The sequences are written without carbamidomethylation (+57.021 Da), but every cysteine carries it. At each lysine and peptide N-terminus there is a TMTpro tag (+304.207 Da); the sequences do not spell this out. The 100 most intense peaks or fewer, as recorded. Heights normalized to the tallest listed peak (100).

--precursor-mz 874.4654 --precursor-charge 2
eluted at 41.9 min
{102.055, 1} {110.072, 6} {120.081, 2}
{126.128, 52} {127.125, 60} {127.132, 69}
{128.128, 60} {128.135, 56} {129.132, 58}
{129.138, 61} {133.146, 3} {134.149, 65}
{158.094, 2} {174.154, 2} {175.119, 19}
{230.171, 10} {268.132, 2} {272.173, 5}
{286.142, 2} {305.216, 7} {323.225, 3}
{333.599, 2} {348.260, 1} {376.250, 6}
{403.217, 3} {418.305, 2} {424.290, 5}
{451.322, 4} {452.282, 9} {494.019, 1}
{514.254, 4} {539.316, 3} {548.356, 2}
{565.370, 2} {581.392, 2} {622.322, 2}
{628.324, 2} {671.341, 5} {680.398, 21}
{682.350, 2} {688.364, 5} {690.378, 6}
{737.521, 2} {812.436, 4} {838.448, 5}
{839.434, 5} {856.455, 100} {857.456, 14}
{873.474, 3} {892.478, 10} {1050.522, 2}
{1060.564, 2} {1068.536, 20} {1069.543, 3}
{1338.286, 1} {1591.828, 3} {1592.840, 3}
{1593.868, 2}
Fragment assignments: 175.119 y1 +R | 688.364 y6 | 856.455 y8 +PA | 1068.536 y10 +PD | 452.282 b1 +F | 565.370 b2 +L | 680.398 b3 +D | 892.478 b5 +PD | 1060.564 b7 +PA | 158.094 y1-NH3 | 671.341 y6-NH3 | 838.448 y8-H2O | 839.434 y8-NH3 | 1050.522 y10-H2O | 424.290 a1 | 268.132 int. PST-H2O | 286.142 int. PST | 514.254 int. PSTLD | 120.081 immonium F | 305.216 cleaved tag | 126.128 reporter | 127.125 reporter | 127.132 reporter | 128.128 reporter | 128.135 reporter | 129.132 reporter | 129.138 reporter | 133.146 reporter | 134.149 reporter | 857.456 y8 isotope | 1069.543 y10 isotope
First choice: FLDPDPAPSTLDR, probability 99%
Molecular formula: C72[13C]7H123N17[15N]2O25
Monoisotopic mass: 1746.9113 Da
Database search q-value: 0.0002
Source protein: NAC-alpha domain-containing protein 1 (Nacad, Q5SWP3)
Position in protein: 1141-1153
Residues the ladder does not order: P4-D5, P6-A7, P8-D12

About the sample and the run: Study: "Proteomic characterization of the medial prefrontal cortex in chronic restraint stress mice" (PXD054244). The origin of the sample is Mus musculus. Sample details: material: medial prefrontal cortex. Proteins were subjected to digestion with trypsin. Instrument: Orbitrap Fusion Lumos.